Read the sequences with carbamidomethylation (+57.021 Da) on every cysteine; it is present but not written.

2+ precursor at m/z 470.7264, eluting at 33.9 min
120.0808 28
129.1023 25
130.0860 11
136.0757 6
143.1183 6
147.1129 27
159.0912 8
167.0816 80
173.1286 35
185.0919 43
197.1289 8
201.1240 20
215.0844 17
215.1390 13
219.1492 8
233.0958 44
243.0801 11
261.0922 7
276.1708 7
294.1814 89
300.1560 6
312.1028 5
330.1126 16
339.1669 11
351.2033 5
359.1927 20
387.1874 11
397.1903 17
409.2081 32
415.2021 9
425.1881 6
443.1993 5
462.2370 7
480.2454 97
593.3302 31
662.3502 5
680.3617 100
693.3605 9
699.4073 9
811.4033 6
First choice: EMSLADFK (confident)
Share of listed intensity explained: 69%
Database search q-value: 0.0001
Neutral mass: 939.438 Da
Residues the ladder does not order: none
Ions assigned:
imm(F) 120.0808
y1-H2O 129.1023
y1-NH3 130.0860
y1 147.1129
internal SL-CO 173.1286
internal SL 201.1240
a2 233.0958
b2-H2O 243.0801
b2 261.0922
y2-H2O 276.1708
y2 294.1814
internal LAD 300.1560
b3-H2O 330.1126
internal SLAD 387.1874
y3 409.2081
b4-H2O 443.1993
y4-H2O 462.2370
y4 480.2454
y5 593.3302
y6-H2O 662.3502
y6 680.3617
y7 811.4033

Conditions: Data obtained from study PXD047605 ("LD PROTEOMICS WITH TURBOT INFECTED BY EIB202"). Sample origin: Scophthalmus maximus. Liver homogenised in sucrose buffer, lipid droplets purified by ultracentrifugation and washing, proteins extracted; 4D label-free LC-MS/MS on Q Exactive HF. Experimental condition: material: liver lipid droplets; time: 48 hours post-injection; treatment: PBS injection (control). Enzyme: trypsin. Acquired on Q Exactive HF with HCD.